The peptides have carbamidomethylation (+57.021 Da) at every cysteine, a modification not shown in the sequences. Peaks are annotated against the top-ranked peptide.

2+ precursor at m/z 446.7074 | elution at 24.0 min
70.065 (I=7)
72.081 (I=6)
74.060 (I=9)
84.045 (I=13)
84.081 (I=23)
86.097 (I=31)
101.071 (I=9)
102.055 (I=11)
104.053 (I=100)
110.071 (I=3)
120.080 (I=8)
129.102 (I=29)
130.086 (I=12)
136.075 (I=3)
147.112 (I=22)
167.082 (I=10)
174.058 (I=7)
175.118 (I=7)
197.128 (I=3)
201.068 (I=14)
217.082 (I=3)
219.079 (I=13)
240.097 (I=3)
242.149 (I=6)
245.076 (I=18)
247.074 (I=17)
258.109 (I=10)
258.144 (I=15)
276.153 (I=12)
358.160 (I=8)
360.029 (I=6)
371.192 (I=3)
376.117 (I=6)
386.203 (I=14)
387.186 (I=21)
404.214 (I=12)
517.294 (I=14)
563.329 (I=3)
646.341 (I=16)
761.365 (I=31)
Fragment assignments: {"immonium E-H2O": 84.045, "immonium K-NH3": 84.081, "immonium L/I": 86.097, "immonium Q": 101.071, "immonium E": 102.055, "immonium M": 104.053, "y1-H2O+": 129.102, "y1-NH3+": 130.086, "y1+": 147.112, "DE-CO internal": 217.082, "a2+": 219.079, "QE-H2O internal": 240.097, "IQ internal": 242.149, "DE internal": 245.076, "b2+": 247.074, "QE internal": 258.109, "y2-H2O+": 258.144, "y2+": 276.153, "DEI internal": 358.160, "EIQ internal": 371.192, "b3+": 376.117, "y3-H2O+": 386.203, "y3-NH3+": 387.186, "y3+": 404.214, "y4+": 517.294, "y5+": 646.341, "y6+": 761.365}
Top candidate: MDEIQEK, 99%
Theoretical neutral mass: 891.4008 Da
Mass error: -0.6 ppm
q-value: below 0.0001
Observed mass: 891.400 Da
Stretches of unproven order: none

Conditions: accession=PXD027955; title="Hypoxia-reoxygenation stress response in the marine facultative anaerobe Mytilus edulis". organism=Mytilus edulis. The sample: material: digestive gland mitochondria; extract: phosphoprotein enrichment; treatment: hypoxia-reoxygenation (10 min anoxia, 15 min reoxygenation). Protein cleavage by trypsin. Instrument of acquisition: Q Exactive.